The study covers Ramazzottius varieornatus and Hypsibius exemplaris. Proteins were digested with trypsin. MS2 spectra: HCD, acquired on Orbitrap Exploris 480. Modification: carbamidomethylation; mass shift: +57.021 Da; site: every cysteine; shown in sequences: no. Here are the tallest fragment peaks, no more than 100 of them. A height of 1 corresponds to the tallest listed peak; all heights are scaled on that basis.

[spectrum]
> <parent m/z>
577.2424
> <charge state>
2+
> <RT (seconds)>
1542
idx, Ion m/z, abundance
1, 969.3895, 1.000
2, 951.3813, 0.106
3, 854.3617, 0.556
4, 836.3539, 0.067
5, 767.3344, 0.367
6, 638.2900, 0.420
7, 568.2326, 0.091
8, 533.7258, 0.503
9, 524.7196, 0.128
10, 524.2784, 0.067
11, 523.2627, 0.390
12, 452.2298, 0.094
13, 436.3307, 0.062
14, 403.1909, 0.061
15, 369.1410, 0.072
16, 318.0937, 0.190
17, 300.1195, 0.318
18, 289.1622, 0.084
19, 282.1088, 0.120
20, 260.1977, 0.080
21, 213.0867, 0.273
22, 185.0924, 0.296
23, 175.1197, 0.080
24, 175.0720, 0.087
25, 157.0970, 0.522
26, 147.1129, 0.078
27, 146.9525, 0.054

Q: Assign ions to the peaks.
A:
175.1197  y1
289.1622  y2
452.2298  y3
523.2627  y4
638.2900  y5
767.3344  y6
854.3617  y7
969.3895  y8
533.7258  y9 2+
185.0924  b2
300.1195  b3
836.3539  y7-H2O
951.3813  y8-H2O
524.7196  y9-H2O 2+
282.1088  b3-H2O
369.1410  b4-H2O
157.0970  a2
568.2326  precursor-H2O 2+
213.0867  PD internal

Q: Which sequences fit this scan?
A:
- SPDSEDAYNR, confident

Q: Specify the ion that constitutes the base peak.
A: m/z 969.3895 is y8: the last 8 residues (DSEDAYNR), charge 1+.

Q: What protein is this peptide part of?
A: Nicotinamide/nicotinic acid mononucleotide adenylyltransferase 3 (RvY_04610-1, A0A1D1USU4, Ramazzottius varieornatus), residues 256 to 265.